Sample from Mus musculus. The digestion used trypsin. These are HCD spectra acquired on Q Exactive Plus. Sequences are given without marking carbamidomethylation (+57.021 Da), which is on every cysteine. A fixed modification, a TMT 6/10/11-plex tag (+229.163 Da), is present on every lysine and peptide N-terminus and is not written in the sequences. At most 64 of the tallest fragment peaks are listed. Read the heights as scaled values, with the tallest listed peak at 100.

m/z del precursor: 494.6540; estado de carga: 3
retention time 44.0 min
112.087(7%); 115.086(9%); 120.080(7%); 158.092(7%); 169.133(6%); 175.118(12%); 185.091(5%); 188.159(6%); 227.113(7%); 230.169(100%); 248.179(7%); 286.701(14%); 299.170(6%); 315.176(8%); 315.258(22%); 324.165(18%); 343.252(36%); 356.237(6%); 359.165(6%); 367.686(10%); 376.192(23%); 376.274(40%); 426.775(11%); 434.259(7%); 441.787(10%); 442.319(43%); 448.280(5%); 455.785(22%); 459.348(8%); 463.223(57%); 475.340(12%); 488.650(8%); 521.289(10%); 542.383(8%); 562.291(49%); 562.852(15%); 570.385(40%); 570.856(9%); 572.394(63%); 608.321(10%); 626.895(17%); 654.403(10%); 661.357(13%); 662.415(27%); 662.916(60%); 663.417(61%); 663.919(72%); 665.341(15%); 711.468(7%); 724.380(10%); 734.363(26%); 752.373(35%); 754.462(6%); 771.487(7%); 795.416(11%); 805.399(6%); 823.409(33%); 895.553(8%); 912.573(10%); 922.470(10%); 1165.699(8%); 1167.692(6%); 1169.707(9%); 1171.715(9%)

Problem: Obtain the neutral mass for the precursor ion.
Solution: Taking the proton mass 1.00728 off the m/z and then multiplying by 3 gives 1480.940 Da.

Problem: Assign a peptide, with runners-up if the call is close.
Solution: IVQPSRPVK
Match confidence: almost certain, 99%
Lower-ranked matches: none

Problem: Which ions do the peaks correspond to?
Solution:
112.09: Imm-R-NH3
230.17: tag ion
286.70: y3++
315.26: a1
343.25: b1
356.24: y4-NH3++
376.27: y1
442.32: b2
448.28: y6-NH3++
455.79: b6++
475.34: y2
488.65: p-H2O+++
542.38: a3
572.39: y3
711.47: y4-NH3
754.46: b5
895.55: y6-NH3
912.57: y6

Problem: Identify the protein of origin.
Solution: Chromodomain-helicase-DNA-binding protein 8 (Chd8, Q09XV5), residues 238 to 246.

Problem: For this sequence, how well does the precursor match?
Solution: theoretical_mz=494.6571; error=-6.3 ppm.

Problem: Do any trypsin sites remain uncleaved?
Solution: No missed cleavages.